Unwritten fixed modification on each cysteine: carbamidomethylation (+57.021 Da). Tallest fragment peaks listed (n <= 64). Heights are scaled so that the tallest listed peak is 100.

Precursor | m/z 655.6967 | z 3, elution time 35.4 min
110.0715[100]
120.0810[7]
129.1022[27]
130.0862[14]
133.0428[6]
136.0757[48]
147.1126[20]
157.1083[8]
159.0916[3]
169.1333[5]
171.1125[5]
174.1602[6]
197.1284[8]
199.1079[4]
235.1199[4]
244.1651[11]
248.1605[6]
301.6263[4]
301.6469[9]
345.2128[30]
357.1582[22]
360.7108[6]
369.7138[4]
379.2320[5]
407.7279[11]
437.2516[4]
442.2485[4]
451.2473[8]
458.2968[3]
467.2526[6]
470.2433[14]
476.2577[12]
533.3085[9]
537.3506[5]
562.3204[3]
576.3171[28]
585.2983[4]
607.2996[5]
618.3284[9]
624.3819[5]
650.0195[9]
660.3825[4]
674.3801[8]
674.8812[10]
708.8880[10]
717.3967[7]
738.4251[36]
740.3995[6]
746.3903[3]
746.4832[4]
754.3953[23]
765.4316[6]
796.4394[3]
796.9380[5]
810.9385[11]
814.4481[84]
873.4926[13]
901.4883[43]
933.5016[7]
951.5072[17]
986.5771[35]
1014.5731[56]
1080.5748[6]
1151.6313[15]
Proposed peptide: RPVALSNYIHPVCLPTK [99%]
PTMs: only the fixed ones | Chemical formula: C89H145N25O23S | Bond coverage: 12 of 16 | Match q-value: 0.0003 | Neutral mass: 1964.068 Da | Stretches of unproven order: R1-L5
Fragment annotation: 110.07 [immonium H], 129.10 [y1-H2O+], 130.09 [y1-NH3+], 133.04 [immonium C(cam)], 136.08 [immonium Y], 147.11 [y1+], 169.13 [PV-CO internal], 171.11 [VA internal], 197.13 [PV internal], 199.11 [PT internal], 235.12 [HP internal], 248.16 [y2+], 345.21 [y3+], 357.16 [PVC internal], 360.71 [b7-H2O++], 369.71 [b7++], 407.73 [y7++], 451.25 [b8++], 458.30 [y4+], 467.25 [y8-H2O++], 470.24 [PVCL internal], 476.26 [y8++], 537.35 [b5+], 576.32 [b10++], 618.33 [y5+], 624.38 [b6+], 650.02 [prec-NH3+++], 674.38 [b12++], 674.88 [b12++ iso1], 717.40 [y6+], 738.43 [b7+], 754.40 [b13++], 796.44 [y7-H2O+], 810.94 [b14++], 814.45 [y7+], 873.49 [a8+], 901.49 [b8+], 933.50 [y8-H2O+], 951.51 [y8+], 986.58 [a9+], 1014.57 [b9+], 1151.63 [b10+]

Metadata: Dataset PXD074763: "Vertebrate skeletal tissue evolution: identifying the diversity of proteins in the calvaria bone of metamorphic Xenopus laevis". In terms of species, the sample is from Xenopus laevis. The sample: material: calvaria bone (frontoparietal); time: stage NF60 (metamorphic tadpole). Digest: trypsin. Data were collected with HCD fragmentation on Q Exactive HF-X.